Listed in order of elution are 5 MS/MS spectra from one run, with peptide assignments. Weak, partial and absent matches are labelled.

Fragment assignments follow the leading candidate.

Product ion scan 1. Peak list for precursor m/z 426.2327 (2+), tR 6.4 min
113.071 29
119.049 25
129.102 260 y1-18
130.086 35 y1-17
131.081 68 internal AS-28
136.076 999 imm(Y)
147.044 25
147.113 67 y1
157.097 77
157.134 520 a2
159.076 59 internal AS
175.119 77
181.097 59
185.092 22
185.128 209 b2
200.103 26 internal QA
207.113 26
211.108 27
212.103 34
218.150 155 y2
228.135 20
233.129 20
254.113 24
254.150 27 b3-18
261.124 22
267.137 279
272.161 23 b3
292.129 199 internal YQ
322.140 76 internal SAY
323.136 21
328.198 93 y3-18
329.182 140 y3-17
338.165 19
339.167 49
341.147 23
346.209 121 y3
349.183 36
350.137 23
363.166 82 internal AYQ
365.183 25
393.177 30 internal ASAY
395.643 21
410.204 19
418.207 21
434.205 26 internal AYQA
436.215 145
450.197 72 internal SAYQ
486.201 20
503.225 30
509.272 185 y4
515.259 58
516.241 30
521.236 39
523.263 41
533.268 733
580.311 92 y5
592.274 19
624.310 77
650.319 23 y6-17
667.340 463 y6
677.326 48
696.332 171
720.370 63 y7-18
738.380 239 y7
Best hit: LASAYQAK
Estimated probability: 99%
Modifications: none
Explained intensity: 64%
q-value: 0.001
Stretches of unproven order: none
Likely co-fragmented peptide: GVYPSSSR [z=2] - b2 157.097, y1 175.119, y3 349.183, y4 436.215, y5 533.268, y6 696.332

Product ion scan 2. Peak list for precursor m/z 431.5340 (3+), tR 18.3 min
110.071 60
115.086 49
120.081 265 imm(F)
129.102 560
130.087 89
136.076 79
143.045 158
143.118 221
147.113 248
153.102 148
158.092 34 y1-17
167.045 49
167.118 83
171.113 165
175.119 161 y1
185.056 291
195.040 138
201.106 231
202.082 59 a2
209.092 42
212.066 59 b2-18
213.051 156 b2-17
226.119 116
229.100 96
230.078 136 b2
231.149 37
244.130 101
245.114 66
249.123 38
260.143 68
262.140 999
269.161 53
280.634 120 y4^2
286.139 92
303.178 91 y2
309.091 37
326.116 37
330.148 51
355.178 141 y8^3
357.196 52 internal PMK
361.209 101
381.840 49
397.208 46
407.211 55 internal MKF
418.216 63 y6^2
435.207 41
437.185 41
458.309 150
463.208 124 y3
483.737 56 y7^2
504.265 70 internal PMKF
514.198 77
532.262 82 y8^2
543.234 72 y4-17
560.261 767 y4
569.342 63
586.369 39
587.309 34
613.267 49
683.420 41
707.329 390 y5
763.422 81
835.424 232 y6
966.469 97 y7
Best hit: DNPMKFPC[Carbamidomethyl]QR
Estimated probability: 99%
Modifications: carbamidomethylation on C8
Explained intensity: 39%
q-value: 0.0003
Organism: Bos taurus
Stretches of unproven order: D1-N2

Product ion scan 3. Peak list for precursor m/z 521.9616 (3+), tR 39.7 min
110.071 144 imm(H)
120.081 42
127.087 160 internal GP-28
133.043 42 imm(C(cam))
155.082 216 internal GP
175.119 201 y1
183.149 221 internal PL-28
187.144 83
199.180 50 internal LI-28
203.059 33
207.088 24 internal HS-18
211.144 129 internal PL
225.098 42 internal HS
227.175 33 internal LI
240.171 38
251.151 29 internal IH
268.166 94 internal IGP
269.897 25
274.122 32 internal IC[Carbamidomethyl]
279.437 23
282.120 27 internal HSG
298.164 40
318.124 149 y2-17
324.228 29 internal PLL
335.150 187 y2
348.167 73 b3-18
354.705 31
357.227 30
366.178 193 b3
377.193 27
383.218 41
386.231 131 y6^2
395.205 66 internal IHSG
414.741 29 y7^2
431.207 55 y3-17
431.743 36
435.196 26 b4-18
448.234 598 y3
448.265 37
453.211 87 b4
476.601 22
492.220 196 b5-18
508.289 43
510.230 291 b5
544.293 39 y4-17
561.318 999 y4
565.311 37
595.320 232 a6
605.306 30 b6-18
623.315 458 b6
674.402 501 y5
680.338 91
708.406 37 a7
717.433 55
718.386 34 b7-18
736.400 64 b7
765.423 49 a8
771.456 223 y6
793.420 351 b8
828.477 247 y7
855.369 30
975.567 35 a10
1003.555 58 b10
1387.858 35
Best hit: DIHSGLIGPLLIC[Carbamidomethyl]R
Estimated probability: 99%
Modifications: carbamidomethylation on C13
Explained intensity: 90%
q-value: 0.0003
Stretches of unproven order: D1-H3

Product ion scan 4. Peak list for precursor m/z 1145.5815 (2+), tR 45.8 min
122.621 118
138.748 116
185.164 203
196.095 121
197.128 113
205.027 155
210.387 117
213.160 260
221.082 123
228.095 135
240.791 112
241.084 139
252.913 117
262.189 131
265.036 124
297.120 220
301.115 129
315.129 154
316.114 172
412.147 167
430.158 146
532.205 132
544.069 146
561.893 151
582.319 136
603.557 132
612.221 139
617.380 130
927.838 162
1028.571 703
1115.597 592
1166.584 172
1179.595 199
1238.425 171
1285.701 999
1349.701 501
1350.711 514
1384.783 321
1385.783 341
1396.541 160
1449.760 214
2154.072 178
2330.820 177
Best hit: unidentified

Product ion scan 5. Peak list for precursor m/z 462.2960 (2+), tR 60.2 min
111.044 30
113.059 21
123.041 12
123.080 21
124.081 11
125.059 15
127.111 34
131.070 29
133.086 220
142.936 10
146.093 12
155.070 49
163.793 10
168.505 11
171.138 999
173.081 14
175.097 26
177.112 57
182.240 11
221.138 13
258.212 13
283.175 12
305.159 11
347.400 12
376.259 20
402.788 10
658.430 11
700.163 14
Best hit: not identified

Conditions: Protease used: trypsin. MS instrument: Q Exactive.